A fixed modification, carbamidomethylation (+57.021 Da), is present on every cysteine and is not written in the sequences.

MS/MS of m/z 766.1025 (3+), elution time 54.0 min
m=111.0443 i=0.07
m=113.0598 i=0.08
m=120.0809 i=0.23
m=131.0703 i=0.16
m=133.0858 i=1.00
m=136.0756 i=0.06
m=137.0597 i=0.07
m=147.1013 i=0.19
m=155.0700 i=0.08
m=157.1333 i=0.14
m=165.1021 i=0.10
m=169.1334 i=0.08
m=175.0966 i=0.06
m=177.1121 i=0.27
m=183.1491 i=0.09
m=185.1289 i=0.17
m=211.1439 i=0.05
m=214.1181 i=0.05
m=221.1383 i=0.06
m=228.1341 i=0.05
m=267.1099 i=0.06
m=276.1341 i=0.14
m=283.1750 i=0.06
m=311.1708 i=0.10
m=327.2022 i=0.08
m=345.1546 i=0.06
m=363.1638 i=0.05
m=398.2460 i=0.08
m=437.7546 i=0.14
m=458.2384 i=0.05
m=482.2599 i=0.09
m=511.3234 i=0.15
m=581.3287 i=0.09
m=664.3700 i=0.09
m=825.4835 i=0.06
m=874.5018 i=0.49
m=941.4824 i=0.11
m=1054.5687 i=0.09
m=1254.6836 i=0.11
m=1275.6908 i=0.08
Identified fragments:
| m/z | ion |
|---|---|
| 664.3700 | y6 |
| 874.5018 | y8 |
| 437.7546 | y8++ |
| 581.3287 | y11++ |
| 1275.6908 | y12 |
| 185.1289 | b2 |
| 511.3234 | b5 |
| 825.4835 | b8 |
| 157.1333 | a2 |
| 311.1708 | internal NPV |
| 327.2022 | internal IVN |
| 482.2599 | internal PIAAE |
| 120.0809 | imm F |
Matches:
1. AIVNIISNPVNSTVPIAAEVFK (60%)
2. AIVNLISNPVNSTVPIAAEVFK (30%)
Neutral mass: 2295.286 Da

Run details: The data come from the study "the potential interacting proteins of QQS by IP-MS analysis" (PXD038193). Origin (species): Arabidopsis thaliana. Recorded for this sample: material: anthers; time: flower stage 12-15; genotype: wild type; extract: anti-FLAG immunoprecipitation. Digest: trypsin. Mass spectrometer: LTQ. Fragmentation method: HCD.